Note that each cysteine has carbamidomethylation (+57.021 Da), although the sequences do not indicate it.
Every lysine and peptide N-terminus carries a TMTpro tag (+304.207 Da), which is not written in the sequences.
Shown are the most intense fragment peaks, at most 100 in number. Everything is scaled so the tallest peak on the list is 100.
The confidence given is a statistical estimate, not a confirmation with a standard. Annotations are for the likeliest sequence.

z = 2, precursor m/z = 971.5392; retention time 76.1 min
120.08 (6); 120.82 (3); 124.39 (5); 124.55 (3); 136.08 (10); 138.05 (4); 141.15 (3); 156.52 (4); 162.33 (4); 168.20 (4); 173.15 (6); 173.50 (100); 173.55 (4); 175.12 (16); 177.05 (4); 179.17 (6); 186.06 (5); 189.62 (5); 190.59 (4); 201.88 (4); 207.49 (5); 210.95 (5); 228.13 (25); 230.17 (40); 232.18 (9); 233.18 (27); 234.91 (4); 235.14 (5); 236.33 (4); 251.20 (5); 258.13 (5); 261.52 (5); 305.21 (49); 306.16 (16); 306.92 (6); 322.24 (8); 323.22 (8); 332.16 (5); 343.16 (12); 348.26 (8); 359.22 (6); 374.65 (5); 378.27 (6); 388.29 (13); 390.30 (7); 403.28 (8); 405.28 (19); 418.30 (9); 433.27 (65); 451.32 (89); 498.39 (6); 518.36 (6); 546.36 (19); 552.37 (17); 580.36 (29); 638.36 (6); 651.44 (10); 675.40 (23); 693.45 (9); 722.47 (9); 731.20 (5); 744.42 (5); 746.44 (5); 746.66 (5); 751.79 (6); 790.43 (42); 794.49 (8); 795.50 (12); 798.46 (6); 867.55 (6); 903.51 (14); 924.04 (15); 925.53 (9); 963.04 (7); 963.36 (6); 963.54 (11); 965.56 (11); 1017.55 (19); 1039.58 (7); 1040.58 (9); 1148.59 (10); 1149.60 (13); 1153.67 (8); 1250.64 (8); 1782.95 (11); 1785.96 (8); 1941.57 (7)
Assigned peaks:
- y1, 451.32
- y2, 580.36
- y3, 693.45
- y4, 794.49
- y5, 925.53
- y6, 1039.58
- b1, 433.27
- b2, 546.36
- b3, 675.40
- b4, 790.43
- b5, 903.51
- b6, 1017.55
- b7, 1148.59
- a1, 405.28
- a2, 518.36
- int DLN, 343.16
- whole tag, 305.21
- b7 isotope, 1149.60
Ranked matches:
#1 QIEDLNMTLEK - 0.99
Mods: only the fixed ones
Molecular formula: C72[13C]14H146N16[15N]4O27S
Observed mass: 1941.064 Da

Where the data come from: The biological source of the sample is Rattus norvegicus. Conditions of this sample: material: whole brain. The sample was digested using trypsin. Mass spectrometer Orbitrap Fusion, fragmentation HCD.